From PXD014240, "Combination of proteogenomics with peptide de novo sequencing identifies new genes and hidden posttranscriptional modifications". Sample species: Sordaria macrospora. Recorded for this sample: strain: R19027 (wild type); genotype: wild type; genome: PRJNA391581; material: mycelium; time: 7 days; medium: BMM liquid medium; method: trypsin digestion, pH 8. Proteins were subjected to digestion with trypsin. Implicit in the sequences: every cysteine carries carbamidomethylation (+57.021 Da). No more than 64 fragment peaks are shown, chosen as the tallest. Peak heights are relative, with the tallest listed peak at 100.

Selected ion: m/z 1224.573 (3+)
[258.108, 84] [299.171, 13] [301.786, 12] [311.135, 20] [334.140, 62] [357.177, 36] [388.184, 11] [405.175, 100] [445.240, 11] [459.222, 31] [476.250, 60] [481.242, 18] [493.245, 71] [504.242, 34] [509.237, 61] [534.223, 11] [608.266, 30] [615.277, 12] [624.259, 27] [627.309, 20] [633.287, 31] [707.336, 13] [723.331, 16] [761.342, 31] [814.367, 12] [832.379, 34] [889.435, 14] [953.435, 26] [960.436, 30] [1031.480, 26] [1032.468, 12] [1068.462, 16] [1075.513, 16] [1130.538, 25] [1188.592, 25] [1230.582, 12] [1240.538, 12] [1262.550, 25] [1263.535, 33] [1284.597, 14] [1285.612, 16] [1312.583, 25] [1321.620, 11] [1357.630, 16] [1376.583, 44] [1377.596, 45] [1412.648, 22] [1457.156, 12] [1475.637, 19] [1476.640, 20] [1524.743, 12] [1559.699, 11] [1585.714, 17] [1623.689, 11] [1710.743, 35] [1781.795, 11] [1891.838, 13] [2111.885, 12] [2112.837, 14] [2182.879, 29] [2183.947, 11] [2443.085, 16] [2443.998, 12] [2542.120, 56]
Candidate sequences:
- FGEAVEQAQAVVFLASDEASFVNGHDMVVDGGM(ox)TK - 75%
- FGEAVEQAQAVVFLASDEASFVNGHDM(ox)VVDGGMTK - 25%
The peaks do not settle the modification site.
Measured neutral mass: 3670.697 Da
Matched peaks, assuming the first:
[258.108, 84](int EQ) [299.171, 13](int QAV) [301.786, 12](none) [311.135, 20](none) [334.140, 62](b3) [357.177, 36](int VEQ) [388.184, 11](none) [405.175, 100](b4) [445.240, 11](y5-CH4SO) [459.222, 31](none) [476.250, 60](a5) [481.242, 18](none) [493.245, 71](none) [504.242, 34](b5) [509.237, 61](y5) [534.223, 11](none) [608.266, 30](none) [615.277, 12](b6-H2O) [624.259, 27](y6) [627.309, 20](none) [633.287, 31](b6) [707.336, 13](none) [723.331, 16](y7) [761.342, 31](b7) [814.367, 12](b8-H2O) [832.379, 34](b8) [889.435, 14](y9-CH4SO) [953.435, 26](y9) [960.436, 30](b9) [1031.480, 26](b10) [1032.468, 12](none) [1068.462, 16](y10) [1075.513, 16](none) [1130.538, 25](b11) [1188.592, 25](none) [1230.582, 12](none) [1240.538, 12](none) [1262.550, 25](y12) [1263.535, 33](none) [1284.597, 14](none) [1285.612, 16](none) [1312.583, 25](y25-NH3++) [1321.620, 11](none) [1357.630, 16](none) [1376.583, 44](y13) [1377.596, 45](y13 M+1) [1412.648, 22](none) [1457.156, 12](none) [1475.637, 19](y14) [1476.640, 20](y14 M+1) [1524.743, 12](none) [1559.699, 11](none) [1585.714, 17](none) [1623.689, 11](none) [1710.743, 35](none) [1781.795, 11](none) [1891.838, 13](y18-H2O) [2111.885, 12](y20) [2112.837, 14](none) [2182.879, 29](none) [2183.947, 11](none) [2443.085, 16](y23) [2443.998, 12](none) [2542.120, 56](y24)